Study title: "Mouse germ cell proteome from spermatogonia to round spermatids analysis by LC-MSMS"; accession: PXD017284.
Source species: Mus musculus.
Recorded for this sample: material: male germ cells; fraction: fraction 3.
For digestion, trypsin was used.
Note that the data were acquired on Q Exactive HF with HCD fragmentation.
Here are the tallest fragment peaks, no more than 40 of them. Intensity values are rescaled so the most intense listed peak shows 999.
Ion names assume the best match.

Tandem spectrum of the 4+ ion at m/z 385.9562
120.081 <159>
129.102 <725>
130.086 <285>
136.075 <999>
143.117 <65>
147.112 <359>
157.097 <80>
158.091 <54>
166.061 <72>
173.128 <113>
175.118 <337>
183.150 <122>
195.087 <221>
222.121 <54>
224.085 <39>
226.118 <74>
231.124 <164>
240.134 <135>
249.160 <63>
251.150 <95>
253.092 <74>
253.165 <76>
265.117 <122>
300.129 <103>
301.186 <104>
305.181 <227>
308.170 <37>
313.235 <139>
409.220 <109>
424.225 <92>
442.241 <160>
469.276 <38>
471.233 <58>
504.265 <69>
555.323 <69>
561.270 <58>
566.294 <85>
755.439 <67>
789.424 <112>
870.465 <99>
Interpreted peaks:
  147.11 y1 +K
  305.18 y3 +GT
  442.24 y4 +H
  555.32 y5 +L
  755.44 y7 +SL
  870.47 y8 +D
  504.27 y9(2+) +H
  129.10 y1-H2O
  130.09 y1-NH3
  424.23 y4-H2O
  249.16 a2
  195.09 internal HG
  251.15 internal LH
  253.09 internal HD
  308.17 internal LHG
  409.22 internal LHGT
  136.08 immonium Y
Rank 1: IYEKHDSLLHGTK [very strong, 99%]
Modifications: none | Molecular formula: C69H109N19O21 | Mass error: -5.7 ppm | Matched intensity: 61% | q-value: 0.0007 | Protein match: DNA replication licensing factor MCM3 (Mcm3, P25206) | Order not shown by the fragments: I1-K4, S7-L8, G11-T12